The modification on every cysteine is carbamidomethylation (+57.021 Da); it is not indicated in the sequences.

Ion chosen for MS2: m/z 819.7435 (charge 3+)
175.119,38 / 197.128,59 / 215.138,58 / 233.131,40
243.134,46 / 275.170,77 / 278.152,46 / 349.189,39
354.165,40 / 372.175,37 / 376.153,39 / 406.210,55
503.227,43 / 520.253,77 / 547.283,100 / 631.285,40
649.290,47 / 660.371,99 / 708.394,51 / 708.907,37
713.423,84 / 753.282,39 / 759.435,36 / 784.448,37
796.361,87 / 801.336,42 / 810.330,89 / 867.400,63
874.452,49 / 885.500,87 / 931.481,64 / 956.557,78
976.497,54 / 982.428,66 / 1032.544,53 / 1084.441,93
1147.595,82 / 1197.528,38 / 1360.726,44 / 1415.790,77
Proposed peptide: ETDVHTTDGQILDFTAPNLELK
Posterior probability: 90%
Alternatives: nothing close
PTMs: none | Calculated mass: 2456.2071 Da | Matched intensity: 18% | Bonds covered: 6 of 21 | Source protein: YcjH (BATR1942_03600, A0ABM5LV24) | Residues: 183-204 | Protein's organism: Bacillus atrophaeus | Precursor neutral mass: 2456.209 Da | Order not shown by the fragments: E1-Q10, D13-F14, P17-K22
Interpreted peaks:
175.119,38 ? / 197.128,59 ? / 215.138,58 ? / 233.131,40 ?
243.134,46 ? / 275.170,77 ? / 278.152,46 ? / 349.189,39 ?
354.165,40 ? / 372.175,37 ? / 376.153,39 ? / 406.210,55 ?
503.227,43 ? / 520.253,77 ? / 547.283,100 ? / 631.285,40 ?
649.290,47 ? / 660.371,99 ? / 708.394,51 ? / 708.907,37 ?
713.423,84 y6 / 753.282,39 ? / 759.435,36 ? / 784.448,37 y7
796.361,87 ? / 801.336,42 ? / 810.330,89 ? / 867.400,63 ?
874.452,49 ? / 885.500,87 y8 / 931.481,64 ? / 956.557,78 ?
976.497,54 ? / 982.428,66 ? / 1032.544,53 ? / 1084.441,93 b10
1147.595,82 y10 / 1197.528,38 b11 / 1360.726,44 ? / 1415.790,77 ?

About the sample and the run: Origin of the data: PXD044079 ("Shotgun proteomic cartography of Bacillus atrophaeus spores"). This one is from Bacillus atrophaeus ATCC 9372. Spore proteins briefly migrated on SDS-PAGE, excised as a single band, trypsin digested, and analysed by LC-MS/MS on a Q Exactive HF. Sample details: strain: ATCC 9372; material: spores; extract: SDS-PAGE single band, trypsin digest. Protease: trypsin. For these measurements the instrument was Q Exactive HF.